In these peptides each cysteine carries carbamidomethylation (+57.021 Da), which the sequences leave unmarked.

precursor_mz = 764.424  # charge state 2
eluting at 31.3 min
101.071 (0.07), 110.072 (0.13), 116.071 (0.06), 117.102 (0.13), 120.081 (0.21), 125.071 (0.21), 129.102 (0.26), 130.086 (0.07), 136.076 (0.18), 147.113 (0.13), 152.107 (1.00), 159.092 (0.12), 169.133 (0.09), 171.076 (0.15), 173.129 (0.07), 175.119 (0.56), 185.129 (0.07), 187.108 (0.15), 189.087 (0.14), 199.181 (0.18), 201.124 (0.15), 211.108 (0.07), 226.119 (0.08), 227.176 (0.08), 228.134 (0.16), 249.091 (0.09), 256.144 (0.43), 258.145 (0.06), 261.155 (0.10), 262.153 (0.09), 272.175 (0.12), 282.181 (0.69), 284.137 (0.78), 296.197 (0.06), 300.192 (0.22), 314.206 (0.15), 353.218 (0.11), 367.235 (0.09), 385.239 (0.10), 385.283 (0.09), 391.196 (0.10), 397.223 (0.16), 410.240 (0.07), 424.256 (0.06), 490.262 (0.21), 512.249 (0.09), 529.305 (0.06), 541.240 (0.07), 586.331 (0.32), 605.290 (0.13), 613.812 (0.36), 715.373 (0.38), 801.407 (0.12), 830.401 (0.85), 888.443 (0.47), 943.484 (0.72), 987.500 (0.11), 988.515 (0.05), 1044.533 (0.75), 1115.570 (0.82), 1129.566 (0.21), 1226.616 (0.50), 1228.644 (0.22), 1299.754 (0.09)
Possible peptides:
1. VSLIAGVSK[+68.0262]DVTDR (99%)
Chemical formula: C66H114N18O23 | Cleavages seen: 10 of 13 | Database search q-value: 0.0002 | Protein: Alanine--tRNA ligase (alaS, Q8X3W8) | Organism: Escherichia coli | Measured neutral mass: 1526.833 Da
Fragment matches: y1 at 175.119, b2 at 187.108, internal-AGV at 228.134, b3-H2O at 282.181, internal-SLI-H2O at 296.197, b3 at 300.192, internal-SLI at 314.206, y3 at 391.196, y4 at 490.262, y5 at 605.290, y6 at 801.407, y7 at 888.443, y9 at 1044.533, y10 at 1115.570, y11 at 1228.644

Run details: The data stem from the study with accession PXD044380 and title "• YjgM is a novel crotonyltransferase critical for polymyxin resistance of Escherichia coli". Material from Escherichia coli was analysed. The study asks whether lysine crotonylation occurs in Escherichia coli and how the crotonyltransferase YjgM affects polymyxin resistance through crotonylation of PmrA. Crotonylated peptides were enriched from whole-cell protein digests and analysed by LC-MS/MS. Only one wild-type run is deposited here. Conditions of this sample: material: whole-cell protein; genotype: wild type; extract: crotonyl-lysine peptide enrichment. Protein cleavage by trypsin. Data were collected with HCD fragmentation on Q Exactive.